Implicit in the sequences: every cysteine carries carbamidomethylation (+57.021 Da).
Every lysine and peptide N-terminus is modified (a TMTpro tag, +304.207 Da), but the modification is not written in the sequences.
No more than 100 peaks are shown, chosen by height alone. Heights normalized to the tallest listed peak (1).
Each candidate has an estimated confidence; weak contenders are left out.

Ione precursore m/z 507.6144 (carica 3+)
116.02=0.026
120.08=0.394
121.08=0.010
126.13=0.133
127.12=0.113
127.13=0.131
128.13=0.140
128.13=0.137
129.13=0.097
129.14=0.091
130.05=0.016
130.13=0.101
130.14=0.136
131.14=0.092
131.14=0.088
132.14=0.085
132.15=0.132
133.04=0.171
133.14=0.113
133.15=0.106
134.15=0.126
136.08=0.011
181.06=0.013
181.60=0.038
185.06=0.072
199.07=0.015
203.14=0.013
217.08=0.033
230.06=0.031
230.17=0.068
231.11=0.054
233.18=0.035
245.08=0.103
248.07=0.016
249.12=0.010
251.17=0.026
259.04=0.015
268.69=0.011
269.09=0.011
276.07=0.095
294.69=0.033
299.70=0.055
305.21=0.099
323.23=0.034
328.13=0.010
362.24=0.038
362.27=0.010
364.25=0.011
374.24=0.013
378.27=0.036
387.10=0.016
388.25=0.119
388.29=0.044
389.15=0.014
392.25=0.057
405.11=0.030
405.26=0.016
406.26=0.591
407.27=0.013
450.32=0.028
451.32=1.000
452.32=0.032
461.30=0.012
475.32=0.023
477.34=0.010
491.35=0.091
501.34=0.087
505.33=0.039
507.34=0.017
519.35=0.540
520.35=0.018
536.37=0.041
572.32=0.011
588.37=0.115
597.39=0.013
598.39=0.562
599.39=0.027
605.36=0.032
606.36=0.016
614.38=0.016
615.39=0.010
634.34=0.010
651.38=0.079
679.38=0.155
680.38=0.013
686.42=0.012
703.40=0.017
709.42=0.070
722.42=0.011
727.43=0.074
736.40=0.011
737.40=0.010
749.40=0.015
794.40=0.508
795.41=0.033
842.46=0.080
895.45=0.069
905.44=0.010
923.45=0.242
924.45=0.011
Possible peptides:
1. TLCDEFK	0.99
Mods: only the fixed ones; Chemical formula: C55[13C]14H111N11[15N]4O20S; Calculated monoisotopic mass: 1519.8202 Da; Precursor error: +0.8 ppm; Explained intensity: 84%; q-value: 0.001; Source protein: Albumin (ALB, P02769); Position in protein: 145-151; Organism: Bos taurus; Measured neutral mass: 1519.821 Da
What each peak is: 120.08 imm. F, 121.08 imm. F 13C, 126.13 tag reporter, 127.12 tag reporter, 127.13 tag reporter, 128.13 tag reporter, 128.13 tag reporter, 129.13 tag reporter, 129.14 tag reporter, 130.13 tag reporter, 130.14 tag reporter, 131.14 tag reporter, 131.14 tag reporter, 132.14 tag reporter, 132.15 tag reporter, 133.04 imm. C(cam), 133.14 tag reporter, 133.15 tag reporter, 134.15 tag reporter, 217.08 internal DE-CO, 245.08 internal DE, 248.07 internal CD-CO, 276.07 internal CD, 299.70 y2++, 305.21 intact tag, 378.27 a1, 387.10 internal CDE-H2O, 389.15 internal LCD, 405.11 internal CDE, 406.26 b1, 407.27 b1 13C, 451.32 y1, 452.32 y1 13C, 491.35 a2, 501.34 b2-H2O, 519.35 b2, 520.35 b2 13C, 598.39 y2, 599.39 y2 13C, 651.38 a3, 679.38 b3, 680.38 b3 13C, 709.42 y3-H2O, 727.43 y3, 794.40 b4, 795.41 b4 13C, 842.46 y4, 895.45 a5, 905.44 b5-H2O, 923.45 b5, 924.45 b5 13C

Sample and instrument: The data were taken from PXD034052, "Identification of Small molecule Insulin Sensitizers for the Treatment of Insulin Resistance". The biological source of the sample is Mus musculus. The study develops a luminescence-based high-throughput assay for GLUT4 translocation and identifies a small-molecule insulin sensitizer that acts through Unc119 proteins, independently of PPAR. Proteomics samples were TMTpro 16-plex labelled, pooled and fractionated, so each run holds a mix of conditions. Sample details: multiplex: pooled TMTpro-16plex channels of mixed experimental conditions. Proteolysis: trypsin. MS instrument: Orbitrap Eclipse | fragmentation: HCD.